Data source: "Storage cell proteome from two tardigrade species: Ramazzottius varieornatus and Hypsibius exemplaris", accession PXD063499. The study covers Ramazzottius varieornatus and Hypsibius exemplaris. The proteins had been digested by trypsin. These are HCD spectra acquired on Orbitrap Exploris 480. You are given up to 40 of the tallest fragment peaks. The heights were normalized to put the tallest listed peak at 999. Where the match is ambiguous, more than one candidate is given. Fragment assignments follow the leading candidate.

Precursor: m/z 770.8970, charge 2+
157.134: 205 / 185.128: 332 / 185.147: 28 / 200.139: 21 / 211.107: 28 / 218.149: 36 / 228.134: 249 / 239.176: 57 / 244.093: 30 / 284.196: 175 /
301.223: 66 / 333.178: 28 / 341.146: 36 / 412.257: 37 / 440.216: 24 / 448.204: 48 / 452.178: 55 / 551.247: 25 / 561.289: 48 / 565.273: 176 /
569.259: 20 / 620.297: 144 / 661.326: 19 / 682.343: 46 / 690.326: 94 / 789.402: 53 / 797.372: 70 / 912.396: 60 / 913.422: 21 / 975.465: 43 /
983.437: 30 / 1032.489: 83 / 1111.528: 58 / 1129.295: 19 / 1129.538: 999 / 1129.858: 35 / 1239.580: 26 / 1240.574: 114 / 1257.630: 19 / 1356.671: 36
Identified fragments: {"y2 +AK": 218.15, "y3 +D": 333.18, "y4 +D": 448.20, "y5 +L": 561.29, "y6 +E": 690.33, "y7 +V": 789.40, "y9 +GE": 975.47, "y10 +G": 1032.49, "y11 +P": 1129.54, "y11(2+)": 565.27, "y13 +VQ": 1356.67, "b2 +AL": 185.13, "b3 +V": 284.20, "b4 +Q": 412.26, "y2-H2O": 200.14, "y11-H2O": 1111.53, "y12-H2O": 1239.58, "y12-NH3": 1240.57, "y12-H2O(2+)": 620.30, "a2": 157.13, "int(VQ)": 228.13, "int(GGE)": 244.09, "int(PGGE)": 341.15, "int(PGGEV)": 440.22, "int(PGGEVE)": 569.26}
Peptide call: ALVQPGGEVELDDAK
ID confidence: very strong, 99%
Modified residues: none
Chemical formula: C66H109N17O25
Calculated monoisotopic mass: 1539.7781 Da
Mass error: +0.9 ppm
Matched intensity: 84%
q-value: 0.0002
Species: Ramazzottius varieornatus
Residues the ladder does not order: A1-L2, G7-E8, A14-K15